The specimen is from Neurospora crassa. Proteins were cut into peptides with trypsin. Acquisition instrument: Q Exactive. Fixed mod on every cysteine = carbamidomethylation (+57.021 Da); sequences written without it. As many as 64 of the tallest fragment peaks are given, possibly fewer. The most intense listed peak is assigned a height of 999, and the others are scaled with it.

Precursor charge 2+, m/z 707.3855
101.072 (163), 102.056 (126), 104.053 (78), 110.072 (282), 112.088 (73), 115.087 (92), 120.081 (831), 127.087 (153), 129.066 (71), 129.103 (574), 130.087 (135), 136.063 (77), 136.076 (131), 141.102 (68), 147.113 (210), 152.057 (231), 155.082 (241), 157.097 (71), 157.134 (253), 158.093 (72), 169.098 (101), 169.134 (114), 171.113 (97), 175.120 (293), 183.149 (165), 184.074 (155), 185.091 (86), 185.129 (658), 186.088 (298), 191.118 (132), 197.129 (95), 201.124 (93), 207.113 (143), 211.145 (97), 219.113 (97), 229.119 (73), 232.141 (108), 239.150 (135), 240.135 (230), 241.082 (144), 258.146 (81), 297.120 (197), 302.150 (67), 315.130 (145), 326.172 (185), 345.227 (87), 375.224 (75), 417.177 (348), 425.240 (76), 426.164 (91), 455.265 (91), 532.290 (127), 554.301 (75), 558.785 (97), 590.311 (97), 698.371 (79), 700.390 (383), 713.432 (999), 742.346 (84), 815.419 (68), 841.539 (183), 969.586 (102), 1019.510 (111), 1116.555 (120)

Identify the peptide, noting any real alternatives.
IALPGFDPVEVEK, almost certain, 99%

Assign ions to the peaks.
102.056 imm E, 120.081 imm F, 129.103 y1-H2O, 130.087 y1-NH3, 147.113 y1, 157.134 a2, 185.129 b2, 258.146 y2-H2O, 302.150 int(PGF), 326.172 int(PVE), 375.224 y3, 417.177 int(PGFD), 425.240 int(PVEV), 558.785 y10^2, 700.390 y6, 815.419 y7, 1019.510 y9, 1116.555 y10

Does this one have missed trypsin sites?
No, none.